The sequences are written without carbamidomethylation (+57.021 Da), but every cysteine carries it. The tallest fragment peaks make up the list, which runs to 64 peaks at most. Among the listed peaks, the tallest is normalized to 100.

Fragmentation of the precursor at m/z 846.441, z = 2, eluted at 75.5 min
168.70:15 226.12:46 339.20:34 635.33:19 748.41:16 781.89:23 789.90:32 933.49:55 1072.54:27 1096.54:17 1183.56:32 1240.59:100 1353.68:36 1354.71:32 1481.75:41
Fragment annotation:
m/z 748.41: y5
m/z 933.49: y7 +GQ
m/z 1096.54: y8 +Y
m/z 1183.56: y9 +S
m/z 1240.59: y10 +G
m/z 1353.68: y11 +I
m/z 1481.75: y12 +Q
m/z 789.90: y13²⁺ +P
m/z 339.20: b3 +LPQ
m/z 226.12: PQ internal
Call: LPQIGSYGQILEW[Dioxidation]R (85%)
Mods: dioxidation on W13; Share of listed intensity explained: 78%; Cleavages seen: 8 of 13; From protein: DNA, SC009 (AO090009000086, Q2UV18); Position in protein: 295-308

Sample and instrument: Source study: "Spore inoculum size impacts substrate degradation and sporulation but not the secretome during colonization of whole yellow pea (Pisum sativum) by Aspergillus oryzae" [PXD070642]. Species listed for the study: Lathyrus oleraceus and Aspergillus oryzae RIB40. Sample details: material: aqueous extract of colonized pea; time: 7 days; medium: whole yellow pea (solid-state fermentation). The protein sample was treated with trypsin for digestion. Which instrument? Orbitrap Exploris 480.